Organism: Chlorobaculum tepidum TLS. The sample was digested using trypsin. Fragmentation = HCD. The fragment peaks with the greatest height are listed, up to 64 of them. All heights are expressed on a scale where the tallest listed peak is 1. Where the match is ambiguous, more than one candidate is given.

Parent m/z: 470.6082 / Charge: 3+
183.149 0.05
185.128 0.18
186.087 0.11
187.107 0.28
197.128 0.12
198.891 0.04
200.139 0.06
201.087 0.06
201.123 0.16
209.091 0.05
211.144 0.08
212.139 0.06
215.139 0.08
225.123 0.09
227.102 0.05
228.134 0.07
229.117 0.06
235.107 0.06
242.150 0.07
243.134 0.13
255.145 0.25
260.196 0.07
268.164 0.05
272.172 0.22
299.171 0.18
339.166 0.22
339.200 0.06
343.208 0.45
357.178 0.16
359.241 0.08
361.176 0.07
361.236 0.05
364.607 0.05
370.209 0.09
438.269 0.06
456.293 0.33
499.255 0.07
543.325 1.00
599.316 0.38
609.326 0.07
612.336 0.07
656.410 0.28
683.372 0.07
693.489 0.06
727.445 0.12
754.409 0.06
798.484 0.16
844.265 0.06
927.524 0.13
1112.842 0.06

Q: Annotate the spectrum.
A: 543.325 y5+ | 343.208 y3+ | 456.293 y4+ | 656.410 y6+ | 255.145 y2-NH3+ | 272.172 y2+ | 299.171 b3+ | 185.128 b2+ | 201.123 internal LS | 798.484 y8+ | 927.524 y9+ | 243.134 internal LE | 727.445 y7+ | 186.087 internal NA | 225.123 internal LE-H2O | 370.209 b4+ | 215.139 internal LE-CO | 228.134 internal LN | 683.372 b7+ | 612.336 b6+ | 201.087 internal EA | 200.139 internal LN-CO | 754.409 b8+

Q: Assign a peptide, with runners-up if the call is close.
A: ALNALEAALSLAPR
Probability: 0.99

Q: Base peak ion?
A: m/z: 543.325 | Ion: y5+ | Description: the last 5 residues (SLAPR), charge 1+

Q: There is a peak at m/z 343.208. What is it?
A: Peak m/z 343.208 -> y3+: the last 3 residues (APR), charge 1+.

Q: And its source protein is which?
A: Replication-associated recombination protein A (CT0757, Q8KED2), residues 222 to 235.